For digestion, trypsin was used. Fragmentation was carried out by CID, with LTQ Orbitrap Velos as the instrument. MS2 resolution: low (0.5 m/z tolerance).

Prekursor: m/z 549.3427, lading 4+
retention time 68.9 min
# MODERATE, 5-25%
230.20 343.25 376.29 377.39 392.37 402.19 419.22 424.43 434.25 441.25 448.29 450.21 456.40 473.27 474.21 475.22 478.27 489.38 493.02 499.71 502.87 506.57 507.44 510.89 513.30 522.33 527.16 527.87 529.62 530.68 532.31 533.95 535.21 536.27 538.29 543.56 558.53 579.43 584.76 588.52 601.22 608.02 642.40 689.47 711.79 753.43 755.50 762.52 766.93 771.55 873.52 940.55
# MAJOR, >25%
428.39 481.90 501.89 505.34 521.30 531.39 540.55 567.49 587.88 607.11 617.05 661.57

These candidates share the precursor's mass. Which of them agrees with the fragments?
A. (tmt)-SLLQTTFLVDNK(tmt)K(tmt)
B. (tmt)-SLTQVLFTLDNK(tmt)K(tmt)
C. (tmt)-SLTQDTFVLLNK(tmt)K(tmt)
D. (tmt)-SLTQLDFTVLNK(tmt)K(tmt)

(A)
How many b and y ions match? 13 for A, 6 for B, 4 for C and 6 for D.

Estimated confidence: confident, 99%
Fragment ions:
376.29,y_1+
402.19,a_2+
424.43,y_3++
428.39,b_6-H2O++
475.22,y_8+++
481.90,y_4++
501.89,b_7-H2O++
510.89,b_7++
531.39,y_5++
543.56,b_3+
567.49,b_8++
587.88,y_6++
617.05,b_9++
661.57,y_7++
711.79,y_8++
755.50,b_5-NH3+
762.52,y_9++
873.52,b_6+